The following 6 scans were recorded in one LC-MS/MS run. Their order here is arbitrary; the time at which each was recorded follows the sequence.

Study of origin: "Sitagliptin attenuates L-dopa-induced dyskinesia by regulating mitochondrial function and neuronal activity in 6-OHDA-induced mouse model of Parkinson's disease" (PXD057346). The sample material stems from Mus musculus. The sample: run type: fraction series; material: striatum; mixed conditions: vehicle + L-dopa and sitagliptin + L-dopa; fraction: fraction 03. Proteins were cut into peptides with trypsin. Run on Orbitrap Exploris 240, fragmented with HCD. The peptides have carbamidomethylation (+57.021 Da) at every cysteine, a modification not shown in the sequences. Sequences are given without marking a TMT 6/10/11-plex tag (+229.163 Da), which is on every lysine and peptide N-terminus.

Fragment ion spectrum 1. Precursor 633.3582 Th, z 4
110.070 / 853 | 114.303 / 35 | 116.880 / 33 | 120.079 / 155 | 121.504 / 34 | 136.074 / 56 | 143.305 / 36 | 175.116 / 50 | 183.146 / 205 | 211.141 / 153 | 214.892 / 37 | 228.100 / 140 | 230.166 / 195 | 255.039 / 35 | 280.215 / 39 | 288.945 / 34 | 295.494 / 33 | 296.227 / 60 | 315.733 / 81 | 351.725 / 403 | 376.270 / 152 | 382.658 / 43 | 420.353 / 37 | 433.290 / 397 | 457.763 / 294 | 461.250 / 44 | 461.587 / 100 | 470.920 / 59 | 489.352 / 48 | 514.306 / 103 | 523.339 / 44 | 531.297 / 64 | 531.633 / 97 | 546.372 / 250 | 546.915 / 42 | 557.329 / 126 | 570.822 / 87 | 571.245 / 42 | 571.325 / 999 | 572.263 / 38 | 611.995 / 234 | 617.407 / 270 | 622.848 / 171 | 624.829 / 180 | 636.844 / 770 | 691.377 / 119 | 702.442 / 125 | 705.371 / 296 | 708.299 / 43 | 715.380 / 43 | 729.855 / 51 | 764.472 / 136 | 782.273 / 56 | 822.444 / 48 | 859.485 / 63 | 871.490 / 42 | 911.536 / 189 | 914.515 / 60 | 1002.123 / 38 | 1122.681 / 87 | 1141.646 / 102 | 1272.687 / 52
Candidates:
#1 KDPDINMHPLFFALGK 99%
Annotated peaks:
| m/z | ion |
|---|---|
| 376.270 | y1 |
| 433.290 | y2 |
| 546.372 | y3 |
| 617.407 | y4 |
| 764.472 | y5 |
| 911.536 | y6 |
| 702.442 | b2 |
| 351.725 | b2^2 |
| 914.515 | b4 |
| 457.763 | b4^2 |
| 514.306 | b5^2 |
| 1141.646 | b6 |
| 571.325 | b6^2 |
| 1272.687 | b7 |
| 636.844 | b7^2 |
| 705.371 | b8^2 |
| 183.146 | PL-CO internal |
| 211.141 | PL internal |
| 571.245 | PDINM internal |
| 708.299 | PDINMH internal |
| 110.070 | immonium H |
| 120.079 | immonium F |
| 230.166 | whole tag |
tR = 84.2 min

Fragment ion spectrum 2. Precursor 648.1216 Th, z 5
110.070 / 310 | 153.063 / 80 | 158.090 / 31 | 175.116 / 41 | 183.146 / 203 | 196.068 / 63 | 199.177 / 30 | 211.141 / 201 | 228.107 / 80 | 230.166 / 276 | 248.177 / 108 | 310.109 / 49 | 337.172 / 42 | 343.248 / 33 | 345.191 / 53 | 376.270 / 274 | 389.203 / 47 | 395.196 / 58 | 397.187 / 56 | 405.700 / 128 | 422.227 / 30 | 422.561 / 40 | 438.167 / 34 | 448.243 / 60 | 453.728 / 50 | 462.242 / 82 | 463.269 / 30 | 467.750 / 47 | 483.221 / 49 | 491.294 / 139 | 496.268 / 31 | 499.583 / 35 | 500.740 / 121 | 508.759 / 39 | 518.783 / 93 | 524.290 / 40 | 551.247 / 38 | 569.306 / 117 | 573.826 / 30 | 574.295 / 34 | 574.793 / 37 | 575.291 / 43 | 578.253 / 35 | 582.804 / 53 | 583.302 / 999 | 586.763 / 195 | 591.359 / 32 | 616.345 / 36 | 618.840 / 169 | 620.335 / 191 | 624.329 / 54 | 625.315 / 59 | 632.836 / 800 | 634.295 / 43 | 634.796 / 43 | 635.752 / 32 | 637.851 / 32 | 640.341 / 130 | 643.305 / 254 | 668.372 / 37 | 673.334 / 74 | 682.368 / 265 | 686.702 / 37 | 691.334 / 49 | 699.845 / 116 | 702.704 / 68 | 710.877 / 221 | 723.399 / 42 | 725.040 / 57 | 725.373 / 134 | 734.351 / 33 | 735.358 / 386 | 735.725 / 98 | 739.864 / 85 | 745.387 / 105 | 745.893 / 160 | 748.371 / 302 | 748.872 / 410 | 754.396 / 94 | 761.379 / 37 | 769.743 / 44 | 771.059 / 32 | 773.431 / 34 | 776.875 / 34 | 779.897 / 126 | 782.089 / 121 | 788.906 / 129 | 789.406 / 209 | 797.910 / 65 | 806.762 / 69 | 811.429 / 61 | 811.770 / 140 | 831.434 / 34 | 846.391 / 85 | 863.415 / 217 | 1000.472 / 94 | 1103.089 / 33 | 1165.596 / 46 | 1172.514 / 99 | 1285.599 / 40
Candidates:
#1 DGRDHIIEVVGSSM[Oxidation]PLIGDHQDEDK 99%
Annotated peaks:
| m/z | ion |
|---|---|
| 376.270 | y1 |
| 491.294 | y2 |
| 620.335 | y3 |
| 735.358 | y4 |
| 863.415 | y5 |
| 1000.472 | y6 |
| 500.740 | y6^2 |
| 1172.514 | y8 |
| 586.763 | y8^2 |
| 1285.599 | y9 |
| 643.305 | y9^2 |
| 699.845 | y10^2 |
| 748.371 | y11^2 |
| 691.334 | y17^3 |
| 734.351 | y18^3 |
| 345.191 | b1 |
| 673.334 | b4 |
| 337.172 | b4^2 |
| 405.700 | b5^2 |
| 462.242 | b6^2 |
| 518.783 | b7^2 |
| 1165.596 | b8 |
| 583.302 | b8^2 |
| 389.203 | b8^3 |
| 632.836 | b9^2 |
| 422.227 | b9^3 |
| 682.368 | b10^2 |
| 710.877 | b11^2 |
| 754.396 | b12^2 |
| 797.910 | b13^2 |
| 846.391 | y5-NH3 |
| 578.253 | y8-NH3^2 |
| 634.295 | y9-H2O^2 |
| 634.796 | y9-NH3^2 |
| 739.864 | y11-NH3^2 |
| 397.187 | b5-NH3^2 |
| 453.728 | b6-NH3^2 |
| 574.295 | b8-H2O^2 |
| 574.793 | b8-NH3^2 |
| 624.329 | b9-NH3^2 |
| 745.387 | b12-H2O^2 |
| 788.906 | b13-H2O^2 |
| 183.146 | PL-CO internal |
| 211.141 | PL internal |
| 310.109 | GDH internal |
| 438.167 | GDHQ internal |
| 496.268 | PLIGD internal |
| 110.070 | immonium H |
| 230.166 | whole tag |
| 422.561 | b9^3 isotope |
| 575.291 | b8-NH3^2 isotope |
| 745.893 | b12-H2O^2 isotope |
| 748.872 | y11^2 isotope |
| 789.406 | b13-H2O^2 isotope |
tR = 57.3 min

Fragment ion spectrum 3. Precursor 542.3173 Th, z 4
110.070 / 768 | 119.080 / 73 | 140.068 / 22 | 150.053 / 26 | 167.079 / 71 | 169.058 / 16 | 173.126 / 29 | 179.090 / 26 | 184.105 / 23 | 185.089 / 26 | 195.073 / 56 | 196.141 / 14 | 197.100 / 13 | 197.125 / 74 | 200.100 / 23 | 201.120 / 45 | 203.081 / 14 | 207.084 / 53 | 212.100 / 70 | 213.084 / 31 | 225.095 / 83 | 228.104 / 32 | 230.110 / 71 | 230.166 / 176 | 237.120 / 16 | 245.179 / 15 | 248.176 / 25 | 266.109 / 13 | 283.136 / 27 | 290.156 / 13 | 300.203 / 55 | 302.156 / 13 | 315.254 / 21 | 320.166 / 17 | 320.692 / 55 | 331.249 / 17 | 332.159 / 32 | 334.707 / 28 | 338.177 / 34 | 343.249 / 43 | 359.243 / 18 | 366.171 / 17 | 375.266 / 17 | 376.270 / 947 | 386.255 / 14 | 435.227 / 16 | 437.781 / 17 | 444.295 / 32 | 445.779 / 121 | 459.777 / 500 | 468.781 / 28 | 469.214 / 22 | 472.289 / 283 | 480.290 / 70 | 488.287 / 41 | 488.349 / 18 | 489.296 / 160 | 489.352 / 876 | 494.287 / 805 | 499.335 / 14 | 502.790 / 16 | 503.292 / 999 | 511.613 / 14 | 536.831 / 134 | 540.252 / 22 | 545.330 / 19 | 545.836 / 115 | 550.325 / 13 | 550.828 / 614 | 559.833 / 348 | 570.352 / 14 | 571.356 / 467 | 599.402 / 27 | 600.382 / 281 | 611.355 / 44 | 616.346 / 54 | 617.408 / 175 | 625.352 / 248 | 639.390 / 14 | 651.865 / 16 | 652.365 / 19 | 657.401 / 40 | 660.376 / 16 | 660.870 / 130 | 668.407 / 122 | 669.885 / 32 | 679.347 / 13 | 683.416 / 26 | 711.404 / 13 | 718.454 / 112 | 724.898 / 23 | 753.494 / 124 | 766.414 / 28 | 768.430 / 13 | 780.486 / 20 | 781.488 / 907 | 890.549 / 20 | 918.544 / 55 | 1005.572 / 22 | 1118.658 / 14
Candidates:
#1 IEVPLHSLMAQTQLK 99%
Annotated peaks:
| m/z | ion |
|---|---|
| 376.270 | y1 |
| 489.352 | y2 |
| 245.179 | y2^2 |
| 617.408 | y3 |
| 718.454 | y4 |
| 343.249 | b1 |
| 472.289 | b2 |
| 571.356 | b3 |
| 668.407 | b4 |
| 781.488 | b5 |
| 918.544 | b6 |
| 459.777 | b6^2 |
| 1005.572 | b7 |
| 503.292 | b7^2 |
| 1118.658 | b8 |
| 559.833 | b8^2 |
| 625.352 | b9^2 |
| 660.870 | b10^2 |
| 724.898 | b11^2 |
| 359.243 | y1-NH3 |
| 599.402 | y3-H2O |
| 600.382 | y3-NH3 |
| 494.287 | b7-H2O^2 |
| 550.828 | b8-H2O^2 |
| 616.346 | b9-H2O^2 |
| 651.865 | b10-H2O^2 |
| 766.414 | b12-H2O^2 |
| 315.254 | a1 |
| 444.295 | a2 |
| 753.494 | a5 |
| 890.549 | a6 |
| 173.126 | SL-CO internal |
| 197.100 | HS-CO internal |
| 197.125 | VP internal |
| 200.100 | AQ internal |
| 201.120 | SL internal |
| 203.081 | MA internal |
| 207.084 | HS-H2O internal |
| 212.100 | QT-H2O internal |
| 225.095 | HS internal |
| 230.110 | QT internal |
| 320.166 | LHS-H2O internal |
| 332.159 | SLM internal |
| 338.177 | LHS internal |
| 435.227 | PLHS internal |
| 469.214 | HSLM internal |
| 679.347 | PLHSLM internal |
| 110.070 | immonium H |
| 230.166 | whole tag |
| 652.365 | b10-H2O^2 isotope |
tR = 82.8 min

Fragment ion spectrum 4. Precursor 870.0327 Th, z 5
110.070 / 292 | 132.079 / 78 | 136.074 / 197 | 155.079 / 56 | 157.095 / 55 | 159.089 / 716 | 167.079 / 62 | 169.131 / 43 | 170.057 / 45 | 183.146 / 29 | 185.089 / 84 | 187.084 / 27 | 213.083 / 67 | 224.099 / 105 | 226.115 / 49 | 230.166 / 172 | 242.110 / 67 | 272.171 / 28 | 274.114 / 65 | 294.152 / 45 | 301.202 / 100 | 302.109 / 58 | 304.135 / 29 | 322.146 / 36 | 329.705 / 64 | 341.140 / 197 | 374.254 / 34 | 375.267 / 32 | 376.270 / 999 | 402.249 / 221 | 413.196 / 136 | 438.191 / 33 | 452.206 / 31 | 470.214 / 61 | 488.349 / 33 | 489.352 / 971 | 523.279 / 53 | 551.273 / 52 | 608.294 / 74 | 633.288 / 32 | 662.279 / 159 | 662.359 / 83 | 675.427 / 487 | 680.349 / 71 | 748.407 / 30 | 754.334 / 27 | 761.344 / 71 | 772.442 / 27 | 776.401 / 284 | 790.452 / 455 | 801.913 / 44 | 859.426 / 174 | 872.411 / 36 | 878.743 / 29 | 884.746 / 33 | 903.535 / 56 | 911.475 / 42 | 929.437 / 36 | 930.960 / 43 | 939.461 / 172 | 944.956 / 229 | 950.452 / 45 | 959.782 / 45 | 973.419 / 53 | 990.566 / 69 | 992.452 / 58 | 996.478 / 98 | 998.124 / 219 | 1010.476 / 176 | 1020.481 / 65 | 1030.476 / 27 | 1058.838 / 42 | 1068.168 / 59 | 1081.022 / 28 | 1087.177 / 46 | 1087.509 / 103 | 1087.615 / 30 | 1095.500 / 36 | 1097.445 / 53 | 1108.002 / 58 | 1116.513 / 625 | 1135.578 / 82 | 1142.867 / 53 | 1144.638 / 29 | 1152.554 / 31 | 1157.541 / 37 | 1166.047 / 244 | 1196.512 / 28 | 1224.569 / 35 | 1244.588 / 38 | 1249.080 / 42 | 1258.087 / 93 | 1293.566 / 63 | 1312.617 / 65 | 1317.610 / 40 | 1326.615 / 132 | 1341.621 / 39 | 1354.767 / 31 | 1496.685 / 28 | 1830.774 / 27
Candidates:
#1 ATPYNYPVPVRDDGNMPDVPSHPQDPLGPSLDWLK 99%
Annotated peaks:
| m/z | ion |
|---|---|
| 376.270 | y1 |
| 489.352 | y2 |
| 675.427 | y3 |
| 790.452 | y4 |
| 903.535 | y5 |
| 990.566 | y6 |
| 1087.615 | y7 |
| 1144.638 | y8 |
| 1354.767 | y10 |
| 301.202 | b1 |
| 402.249 | b2 |
| 662.359 | b4 |
| 776.401 | b5 |
| 939.461 | b6 |
| 1135.578 | b8 |
| 801.913 | b12^2 |
| 859.426 | b13^2 |
| 944.956 | b15^2 |
| 1010.476 | b16^2 |
| 1116.513 | b18^2 |
| 1166.047 | b19^2 |
| 1258.087 | b21^2 |
| 1326.615 | b22^2 |
| 884.746 | b22^3 |
| 959.782 | b24^3 |
| 1496.685 | b25^2 |
| 998.124 | b25^3 |
| 1030.476 | b26^3 |
| 1068.168 | b27^3 |
| 1087.177 | b28^3 |
| 1224.569 | b32^3 |
| 329.705 | y3-NH3^2 |
| 772.442 | y4-H2O |
| 1108.002 | b18-NH3^2 |
| 1157.541 | b19-NH3^2 |
| 1249.080 | b21-H2O^2 |
| 1317.610 | b22-H2O^2 |
| 374.254 | a2 |
| 748.407 | a5 |
| 155.079 | GP internal |
| 157.095 | PS-CO internal |
| 167.079 | PS-H2O internal |
| 185.089 | PS internal |
| 213.083 | PD internal |
| 224.099 | GPS-H2O internal |
| 226.115 | PQ internal |
| 242.110 | GPS internal |
| 274.114 | DW-CO internal |
| 302.109 | DW internal |
| 304.135 | PSH-H2O internal |
| 322.146 | PSH internal |
| 341.140 | PQD internal |
| 413.196 | PSLD internal |
| 438.191 | PQDP internal |
| 551.273 | PQDPL internal |
| 608.294 | PQDPLG internal |
| 633.288 | PDVPSH internal |
| 662.279 | PSHPQD internal |
| 110.070 | immonium H |
| 136.074 | immonium Y |
| 159.089 | immonium W |
| 230.166 | whole tag |
| 1087.509 | b28^3 isotope |
tR = 97.3 min

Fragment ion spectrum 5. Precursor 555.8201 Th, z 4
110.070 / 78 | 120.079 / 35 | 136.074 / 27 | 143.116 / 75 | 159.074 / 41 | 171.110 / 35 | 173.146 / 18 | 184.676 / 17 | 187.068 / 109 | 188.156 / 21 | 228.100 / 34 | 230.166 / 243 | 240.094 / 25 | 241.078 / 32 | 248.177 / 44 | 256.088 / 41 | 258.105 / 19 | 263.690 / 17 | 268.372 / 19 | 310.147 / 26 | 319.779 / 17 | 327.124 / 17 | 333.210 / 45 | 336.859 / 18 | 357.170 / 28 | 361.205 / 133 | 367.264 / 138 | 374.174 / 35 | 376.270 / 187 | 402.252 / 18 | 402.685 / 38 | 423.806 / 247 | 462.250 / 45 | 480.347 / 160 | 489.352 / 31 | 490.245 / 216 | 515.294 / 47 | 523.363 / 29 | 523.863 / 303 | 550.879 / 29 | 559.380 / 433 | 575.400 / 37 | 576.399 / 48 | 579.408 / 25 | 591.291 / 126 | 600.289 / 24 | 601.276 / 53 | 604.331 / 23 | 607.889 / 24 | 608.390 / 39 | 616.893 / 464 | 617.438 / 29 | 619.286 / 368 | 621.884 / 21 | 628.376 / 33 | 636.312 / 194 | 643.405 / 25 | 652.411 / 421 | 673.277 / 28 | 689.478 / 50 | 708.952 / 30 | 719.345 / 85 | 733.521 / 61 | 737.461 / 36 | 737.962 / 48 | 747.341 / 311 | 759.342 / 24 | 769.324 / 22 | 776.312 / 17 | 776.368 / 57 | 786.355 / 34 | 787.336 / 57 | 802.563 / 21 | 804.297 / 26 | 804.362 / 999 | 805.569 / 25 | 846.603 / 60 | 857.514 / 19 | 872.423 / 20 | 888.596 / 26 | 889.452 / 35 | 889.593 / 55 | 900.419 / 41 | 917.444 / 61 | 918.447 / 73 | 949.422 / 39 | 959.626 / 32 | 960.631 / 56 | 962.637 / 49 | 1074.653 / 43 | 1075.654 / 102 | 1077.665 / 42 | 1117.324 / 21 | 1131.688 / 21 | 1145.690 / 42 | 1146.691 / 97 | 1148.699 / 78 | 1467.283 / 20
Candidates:
#1 MEEQGLADASLLKK 99%
Annotated peaks:
| m/z | ion |
|---|---|
| 376.270 | y1 |
| 733.521 | y2 |
| 367.264 | y2^2 |
| 846.603 | y3 |
| 423.806 | y3^2 |
| 480.347 | y4^2 |
| 523.863 | y5^2 |
| 559.380 | y6^2 |
| 616.893 | y7^2 |
| 652.411 | y8^2 |
| 708.952 | y9^2 |
| 737.461 | y10^2 |
| 361.205 | b1 |
| 490.245 | b2 |
| 619.286 | b3 |
| 747.341 | b4 |
| 804.362 | b5 |
| 917.444 | b6 |
| 607.889 | y7-H2O^2 |
| 643.405 | y8-H2O^2 |
| 601.276 | b3-H2O |
| 786.355 | b5-H2O |
| 787.336 | b5-NH3 |
| 900.419 | b6-NH3 |
| 333.210 | a1 |
| 462.250 | a2 |
| 591.291 | a3 |
| 719.345 | a4 |
| 776.368 | a5 |
| 889.452 | a6 |
| 143.116 | GL-CO internal |
| 159.074 | AS internal |
| 171.110 | GL internal |
| 187.068 | AD internal |
| 240.094 | EQ-H2O internal |
| 258.105 | EQ internal |
| 357.170 | GLAD internal |
| 230.166 | whole tag |
| 737.962 | y10^2 isotope |
tR = 68.9 min

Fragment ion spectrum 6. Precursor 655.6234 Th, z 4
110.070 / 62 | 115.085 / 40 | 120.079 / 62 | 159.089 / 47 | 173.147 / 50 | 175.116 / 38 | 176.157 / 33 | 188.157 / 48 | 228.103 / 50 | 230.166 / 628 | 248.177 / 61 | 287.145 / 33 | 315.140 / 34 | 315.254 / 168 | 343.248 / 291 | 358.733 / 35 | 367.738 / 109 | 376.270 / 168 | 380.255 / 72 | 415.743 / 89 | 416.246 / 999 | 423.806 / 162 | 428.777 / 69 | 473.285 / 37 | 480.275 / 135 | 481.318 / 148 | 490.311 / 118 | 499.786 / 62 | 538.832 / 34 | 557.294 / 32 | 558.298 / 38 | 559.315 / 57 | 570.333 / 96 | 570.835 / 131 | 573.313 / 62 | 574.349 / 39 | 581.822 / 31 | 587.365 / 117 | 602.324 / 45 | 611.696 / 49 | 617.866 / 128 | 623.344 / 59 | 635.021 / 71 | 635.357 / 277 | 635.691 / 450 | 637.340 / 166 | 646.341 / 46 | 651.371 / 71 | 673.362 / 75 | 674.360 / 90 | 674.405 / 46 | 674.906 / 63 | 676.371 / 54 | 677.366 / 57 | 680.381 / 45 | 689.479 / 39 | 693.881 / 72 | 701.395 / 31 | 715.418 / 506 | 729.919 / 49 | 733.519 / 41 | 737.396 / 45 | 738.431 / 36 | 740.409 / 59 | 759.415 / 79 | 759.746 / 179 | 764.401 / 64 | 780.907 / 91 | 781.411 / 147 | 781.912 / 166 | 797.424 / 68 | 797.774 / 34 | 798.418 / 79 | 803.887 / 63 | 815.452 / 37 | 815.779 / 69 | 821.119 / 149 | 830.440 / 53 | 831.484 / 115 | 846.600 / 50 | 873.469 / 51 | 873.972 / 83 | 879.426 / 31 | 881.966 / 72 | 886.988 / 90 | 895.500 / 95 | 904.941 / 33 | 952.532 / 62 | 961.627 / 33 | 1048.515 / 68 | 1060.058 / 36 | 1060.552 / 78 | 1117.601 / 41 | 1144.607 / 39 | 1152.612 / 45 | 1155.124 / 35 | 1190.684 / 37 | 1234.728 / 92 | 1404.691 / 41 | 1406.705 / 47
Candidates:
#1 EKNQWQLSADDLKK 90%
Annotated peaks:
| m/z | ion |
|---|---|
| 376.270 | y1 |
| 733.519 | y2 |
| 846.600 | y3 |
| 423.806 | y3^2 |
| 961.627 | y4 |
| 481.318 | y4^2 |
| 538.832 | y5^2 |
| 574.349 | y6^2 |
| 1234.728 | y7 |
| 617.866 | y7^2 |
| 674.405 | y8^2 |
| 738.431 | y9^2 |
| 895.500 | y11^2 |
| 952.532 | y12^2 |
| 635.357 | y12^3 |
| 358.733 | b2^2 |
| 729.919 | y9-NH3^2 |
| 886.988 | y11-NH3^2 |
| 651.371 | precursor-NH3^4 |
| 159.089 | immonium W |
| 230.166 | whole tag |
| 635.691 | y12^3 isotope |
| 674.906 | y8^2 isotope |
tR = 60.2 min